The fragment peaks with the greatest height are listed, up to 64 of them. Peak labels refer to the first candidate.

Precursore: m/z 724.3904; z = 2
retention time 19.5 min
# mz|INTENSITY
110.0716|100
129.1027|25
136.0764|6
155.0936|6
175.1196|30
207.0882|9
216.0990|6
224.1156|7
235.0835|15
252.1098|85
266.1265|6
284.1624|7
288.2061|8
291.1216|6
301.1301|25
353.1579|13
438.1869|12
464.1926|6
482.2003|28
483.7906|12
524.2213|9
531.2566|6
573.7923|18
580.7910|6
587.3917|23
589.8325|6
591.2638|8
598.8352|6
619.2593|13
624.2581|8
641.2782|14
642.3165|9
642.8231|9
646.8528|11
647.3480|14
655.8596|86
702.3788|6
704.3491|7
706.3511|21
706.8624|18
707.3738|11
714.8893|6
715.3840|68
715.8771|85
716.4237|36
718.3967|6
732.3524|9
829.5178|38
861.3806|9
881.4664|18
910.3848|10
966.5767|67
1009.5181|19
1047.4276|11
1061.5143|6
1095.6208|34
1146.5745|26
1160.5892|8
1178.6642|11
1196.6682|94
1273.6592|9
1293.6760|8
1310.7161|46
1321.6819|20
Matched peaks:
m/z 175.1196: y1
m/z 288.2061: y2
m/z 587.3917: y5
m/z 716.4237: y6
m/z 829.5178: y7
m/z 966.5767: y8
m/z 483.7906: y8^2
m/z 1095.6208: y9
m/z 1196.6682: y10
m/z 598.8352: y10^2
m/z 1310.7161: y11
m/z 655.8596: y11^2
m/z 252.1098: b2
m/z 353.1579: b3
m/z 482.2003: b4
m/z 619.2593: b5
m/z 732.3524: b6
m/z 861.3806: b7
m/z 1061.5143: b9
m/z 531.2566: b9^2
m/z 1160.5892: b10
m/z 580.7910: b10^2
m/z 1273.6592: b11
m/z 1178.6642: y10-H2O
m/z 589.8325: y10-H2O^2
m/z 1293.6760: y11-NH3
m/z 646.8528: y11-H2O^2
m/z 647.3480: y11-NH3^2
m/z 235.0835: b2-NH3
m/z 464.1926: b4-H2O
m/z 224.1156: a2
m/z 591.2638: a5
m/z 704.3491: a6
m/z 715.3840: precursor-H2O^2
m/z 715.8771: precursor-NH3^2
m/z 216.0990: int. NT
m/z 110.0716: immonium H
Rank 1: HNTEHLESLVLR (firm, 99%)
Chemical formula: C62H102N20O20
Monoisotopic mass: 1446.7579 Da
Species: Nitratidesulfovibrio vulgaris

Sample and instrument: The study's record names Nitratidesulfovibrio vulgaris str. Hildenborough and Methanococcus maripaludis S2. Experimental condition: material: whole cells; medium: CCMA medium, anaerobic, 37 °C; time: stationary phase. The protein sample was treated with trypsin for digestion. Fragment spectra were generated by HCD and measured on Orbitrap Exploris 480.